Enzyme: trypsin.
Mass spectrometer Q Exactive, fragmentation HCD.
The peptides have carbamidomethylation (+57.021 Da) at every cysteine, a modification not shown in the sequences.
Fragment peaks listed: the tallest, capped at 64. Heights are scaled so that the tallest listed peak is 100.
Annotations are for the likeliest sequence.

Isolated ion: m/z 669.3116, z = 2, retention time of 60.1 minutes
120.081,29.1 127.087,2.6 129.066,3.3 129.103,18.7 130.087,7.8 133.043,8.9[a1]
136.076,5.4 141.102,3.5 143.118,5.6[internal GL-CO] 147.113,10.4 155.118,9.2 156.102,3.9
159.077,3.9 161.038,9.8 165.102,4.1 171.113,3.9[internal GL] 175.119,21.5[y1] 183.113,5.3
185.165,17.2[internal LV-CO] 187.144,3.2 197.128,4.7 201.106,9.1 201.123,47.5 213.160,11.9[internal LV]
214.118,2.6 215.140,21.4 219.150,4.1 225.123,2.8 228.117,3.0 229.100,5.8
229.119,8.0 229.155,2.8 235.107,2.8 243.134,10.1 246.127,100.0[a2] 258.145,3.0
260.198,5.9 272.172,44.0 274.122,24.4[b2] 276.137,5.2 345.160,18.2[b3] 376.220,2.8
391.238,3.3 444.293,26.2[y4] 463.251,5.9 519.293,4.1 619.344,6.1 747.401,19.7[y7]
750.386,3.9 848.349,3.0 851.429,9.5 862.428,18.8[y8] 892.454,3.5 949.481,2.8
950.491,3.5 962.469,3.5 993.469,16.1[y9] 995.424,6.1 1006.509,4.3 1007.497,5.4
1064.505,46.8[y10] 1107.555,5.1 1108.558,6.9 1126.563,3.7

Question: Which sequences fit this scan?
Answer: CIAMDSTDGLVR 99%

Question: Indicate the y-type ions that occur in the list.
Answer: y1, y4, y7, y8, y9 and y10.

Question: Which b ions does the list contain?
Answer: b2 and b3.

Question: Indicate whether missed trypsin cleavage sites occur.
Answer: Missed sites: 0.